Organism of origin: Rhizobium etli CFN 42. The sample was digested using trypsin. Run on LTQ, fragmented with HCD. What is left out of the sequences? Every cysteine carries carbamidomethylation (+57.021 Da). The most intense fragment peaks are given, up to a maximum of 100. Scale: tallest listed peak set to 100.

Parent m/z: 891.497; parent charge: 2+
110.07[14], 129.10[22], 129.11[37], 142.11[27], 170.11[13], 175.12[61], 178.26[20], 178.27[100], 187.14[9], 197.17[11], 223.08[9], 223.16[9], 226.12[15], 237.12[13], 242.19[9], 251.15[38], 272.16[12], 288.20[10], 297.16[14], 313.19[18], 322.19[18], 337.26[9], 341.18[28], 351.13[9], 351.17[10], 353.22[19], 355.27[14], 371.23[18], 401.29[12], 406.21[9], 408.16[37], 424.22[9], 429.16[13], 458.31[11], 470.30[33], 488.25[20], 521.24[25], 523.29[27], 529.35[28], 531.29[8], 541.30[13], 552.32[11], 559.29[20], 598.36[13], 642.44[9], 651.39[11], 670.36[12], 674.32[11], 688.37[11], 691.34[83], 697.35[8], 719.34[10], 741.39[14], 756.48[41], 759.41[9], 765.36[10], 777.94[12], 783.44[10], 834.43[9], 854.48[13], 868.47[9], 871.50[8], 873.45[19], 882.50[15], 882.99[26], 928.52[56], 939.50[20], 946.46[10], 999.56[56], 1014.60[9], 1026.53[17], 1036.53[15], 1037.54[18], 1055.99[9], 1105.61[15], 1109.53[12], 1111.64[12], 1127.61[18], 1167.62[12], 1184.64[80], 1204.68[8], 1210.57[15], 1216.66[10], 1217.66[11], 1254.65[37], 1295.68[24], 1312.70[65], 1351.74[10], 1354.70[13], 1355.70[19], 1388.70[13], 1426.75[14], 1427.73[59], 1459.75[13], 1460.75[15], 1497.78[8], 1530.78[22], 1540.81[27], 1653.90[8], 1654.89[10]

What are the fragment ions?
y1 +R	175.12
y2 +I	288.20
y3 +L	401.29
y5 +GA	529.35
y6 +I	642.44
y7 +N	756.48
y8 +D	871.50
y9 +G	928.52
y10 +A	999.56
y11 +Q	1127.61
y12 +G	1184.64
y13 +Q	1312.70
y14 +D	1427.73
y15 +L	1540.81
y16 +L	1653.90
b2 +KL	242.19
b3 +L	355.27
b4 +D	470.30
b5 +Q	598.36
b7 +GQ	783.44
b8 +A	854.48
b10 +GD	1026.53
y12-NH3	1167.62
y13-NH3	1295.68
b3-H2O	337.26
parent-H2O^2	882.50
parent-NH3^2	882.99

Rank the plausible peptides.
  KLLDQGQAGDNIGALIR: 0.99